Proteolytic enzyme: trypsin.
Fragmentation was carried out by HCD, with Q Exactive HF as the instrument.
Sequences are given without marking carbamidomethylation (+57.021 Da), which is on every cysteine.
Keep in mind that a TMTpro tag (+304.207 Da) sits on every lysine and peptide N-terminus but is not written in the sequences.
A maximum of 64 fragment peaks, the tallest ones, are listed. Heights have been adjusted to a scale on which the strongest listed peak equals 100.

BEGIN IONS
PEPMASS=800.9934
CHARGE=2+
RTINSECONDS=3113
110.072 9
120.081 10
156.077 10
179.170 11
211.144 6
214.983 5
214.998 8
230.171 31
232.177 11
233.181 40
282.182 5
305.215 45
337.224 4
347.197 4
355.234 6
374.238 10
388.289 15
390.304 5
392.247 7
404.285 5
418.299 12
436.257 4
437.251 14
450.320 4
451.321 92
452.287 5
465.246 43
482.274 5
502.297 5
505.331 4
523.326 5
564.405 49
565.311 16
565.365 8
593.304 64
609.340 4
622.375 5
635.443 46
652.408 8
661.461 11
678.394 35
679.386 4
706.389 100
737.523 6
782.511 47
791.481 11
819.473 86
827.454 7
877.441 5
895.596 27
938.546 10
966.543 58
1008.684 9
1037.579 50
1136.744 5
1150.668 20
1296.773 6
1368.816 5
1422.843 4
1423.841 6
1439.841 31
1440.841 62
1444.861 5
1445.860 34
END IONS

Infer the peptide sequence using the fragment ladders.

The neutral mass calculated from the precursor m/z 800.9934 and charge 2+ is 1599.972 Da.

With water plus a proton (19.018) as the starting point, the y ladder from the C-terminus reads:
y1 451.321: +432.303 = K(+304.21)
y2 564.405: +113.084 = L/I
y3 635.443: +71.038 = A
y4 782.511: +147.068 = F
y5 895.596: +113.085 = L/I
y6 1008.684: +113.088 = L/I
y7 1136.744: +128.060 = Q
Remainder from the last y ion to MH+: 464.24 = C(+57.02) with the terminal +304.21

b ladder, read from the N-terminal end, beginning with a proton (1.007):
b1 465.246: +464.239 = C(+57.02) with the terminal +304.21
b2 593.304: +128.058 = Q
b3 706.389: +113.085 = L/I
b4 819.473: +113.084 = L/I
b5 966.543: +147.070 = F
b6 1037.579: +71.036 = A
b7 1150.668: +113.089 = L/I
MH+ minus water minus the last b ion: 432.30 = K(+304.21)

The matching sequence is CQLLFALK, which has a calculated mass of 1599.967 Da. The ladders do not distinguish L from I.

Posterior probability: 0.99
Labelled peaks: 451.321 y1, 564.405 y2, 635.443 y3, 782.511 y4, 895.596 y5, 1008.684 y6, 1136.744 y7, 465.246 b1, 593.304 b2, 706.389 b3, 819.473 b4, 966.543 b5, 1037.579 b6, 1150.668 b7, 437.251 a1, 565.311 a2, 678.394 a3, 791.481 a4, 938.546 a5, 355.234 internal-QLL, 120.081 imm(F), 305.215 cleaved tag